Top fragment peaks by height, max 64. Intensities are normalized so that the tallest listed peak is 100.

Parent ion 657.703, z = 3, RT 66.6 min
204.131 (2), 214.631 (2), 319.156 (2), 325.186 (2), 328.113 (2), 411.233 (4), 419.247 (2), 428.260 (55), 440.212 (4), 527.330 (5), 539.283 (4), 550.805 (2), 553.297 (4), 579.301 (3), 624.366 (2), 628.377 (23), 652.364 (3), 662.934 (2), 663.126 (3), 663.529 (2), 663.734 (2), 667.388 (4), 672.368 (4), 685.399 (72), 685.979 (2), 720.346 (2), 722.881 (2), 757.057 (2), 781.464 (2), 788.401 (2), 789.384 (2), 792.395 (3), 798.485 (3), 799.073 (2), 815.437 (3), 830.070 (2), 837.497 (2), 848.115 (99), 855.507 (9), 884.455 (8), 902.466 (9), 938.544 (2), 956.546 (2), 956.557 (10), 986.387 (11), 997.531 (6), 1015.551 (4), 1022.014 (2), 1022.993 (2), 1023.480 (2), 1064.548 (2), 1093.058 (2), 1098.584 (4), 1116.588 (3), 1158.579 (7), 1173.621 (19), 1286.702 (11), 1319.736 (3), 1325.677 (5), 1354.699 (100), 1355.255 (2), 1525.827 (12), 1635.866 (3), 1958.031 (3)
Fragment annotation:
428.260 → y4
214.631 → y4 2+
527.330 → y5 +V
628.377 → y6 +T
685.399 → y7 +G
798.485 → y8 +I
855.507 → y9 +G
956.557 → y10 +T
1319.736 → y13 +YSI
553.297 → b5
652.364 → b6 +V
815.437 → b7 +Y
902.466 → b8 +S
1015.551 → b9 +I
1116.588 → b10 +T
1173.621 → b11 +G
1286.702 → b12 +I
411.233 → y4-NH3
667.388 → y7-H2O
781.464 → y8-NH3
837.497 → y9-H2O
419.247 → y9-H2O 2+
938.544 → y10-H2O
884.455 → b8-H2O
997.531 → b9-H2O
1098.584 → b10-H2O
1525.827 → b15-H2O
325.186 → internal PVQ
440.212 → internal PVQD
539.283 → internal PVQDV
Putative IDs:
1) LPVQDVYSITGIGTVPVGR | very strong
Mods: none; Monoisotopic mass: 1970.0837 Da; Bonds covered: 11 of 18; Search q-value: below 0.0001; Protein's organism: Cuniculiplasma divulgatum; Precursor neutral mass: 1970.087 Da; Residues whose order the peaks leave open: L1-D5, P16-R19

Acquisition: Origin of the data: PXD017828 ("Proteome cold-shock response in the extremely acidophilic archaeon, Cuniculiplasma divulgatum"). The material is from Cuniculiplasma divulgatum. Sample details: strain: S5 (JCM 30642T); material: cells; medium: modified DSMZ medium 88. Proteolytic enzyme: trypsin.